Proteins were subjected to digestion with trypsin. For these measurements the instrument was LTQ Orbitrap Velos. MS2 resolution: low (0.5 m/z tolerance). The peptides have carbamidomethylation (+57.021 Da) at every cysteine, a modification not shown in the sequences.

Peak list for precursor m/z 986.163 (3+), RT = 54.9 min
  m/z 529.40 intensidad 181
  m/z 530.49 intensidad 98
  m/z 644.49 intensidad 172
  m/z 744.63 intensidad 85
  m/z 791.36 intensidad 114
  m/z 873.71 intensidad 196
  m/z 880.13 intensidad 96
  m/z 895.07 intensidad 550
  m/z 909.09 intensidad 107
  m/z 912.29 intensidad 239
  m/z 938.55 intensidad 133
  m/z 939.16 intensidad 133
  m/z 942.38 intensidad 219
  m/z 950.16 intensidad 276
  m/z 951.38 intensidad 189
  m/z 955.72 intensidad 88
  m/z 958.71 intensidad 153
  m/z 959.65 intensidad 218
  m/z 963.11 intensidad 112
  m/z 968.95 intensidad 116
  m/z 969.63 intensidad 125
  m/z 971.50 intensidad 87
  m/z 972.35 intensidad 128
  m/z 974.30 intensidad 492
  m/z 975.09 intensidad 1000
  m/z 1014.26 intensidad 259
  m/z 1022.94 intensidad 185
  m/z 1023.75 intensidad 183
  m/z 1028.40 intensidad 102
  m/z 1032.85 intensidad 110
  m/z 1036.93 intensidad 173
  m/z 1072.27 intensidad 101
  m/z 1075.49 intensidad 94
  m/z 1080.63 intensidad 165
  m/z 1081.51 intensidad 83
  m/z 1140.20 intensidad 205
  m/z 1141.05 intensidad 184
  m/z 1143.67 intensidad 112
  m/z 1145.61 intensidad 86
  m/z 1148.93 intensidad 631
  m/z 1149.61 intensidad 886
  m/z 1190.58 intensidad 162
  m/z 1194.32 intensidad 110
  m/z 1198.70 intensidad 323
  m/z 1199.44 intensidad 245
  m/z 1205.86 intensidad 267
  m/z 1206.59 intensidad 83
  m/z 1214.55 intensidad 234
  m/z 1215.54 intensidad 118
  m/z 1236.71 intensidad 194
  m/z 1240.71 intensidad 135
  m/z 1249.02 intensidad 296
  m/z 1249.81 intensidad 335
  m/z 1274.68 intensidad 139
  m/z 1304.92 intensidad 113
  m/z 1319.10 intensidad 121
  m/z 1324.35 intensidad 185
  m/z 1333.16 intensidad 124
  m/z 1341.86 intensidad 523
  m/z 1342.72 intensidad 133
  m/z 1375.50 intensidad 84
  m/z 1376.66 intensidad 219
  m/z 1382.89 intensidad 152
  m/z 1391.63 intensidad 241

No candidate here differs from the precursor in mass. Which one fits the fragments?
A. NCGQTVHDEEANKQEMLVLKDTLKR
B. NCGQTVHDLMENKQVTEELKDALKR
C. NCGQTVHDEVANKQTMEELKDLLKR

The answer is C, NCGQTVHDEVANKQTMEELKDLLKR.

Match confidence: 99%
Fragment annotation:
- y10, 1274.68
- y11, 1375.50
- y15^2+, 909.09
- y16^2+, 958.71
- y17^2+, 1022.94
- y18^2+, 1080.63
- y19^2+, 1148.93
- y20^2+, 1198.70
- y21^2+, 1249.02
- y23^2+, 1341.86
- b8, 912.29
- b10, 1140.20
- b14^2+, 791.36
- b21^2+, 1214.55
- b24^2+, 1391.63
- b11-NH3, 1194.32
- y23^3+ or b8-NH3, 895.07
- b10 13C, 1141.05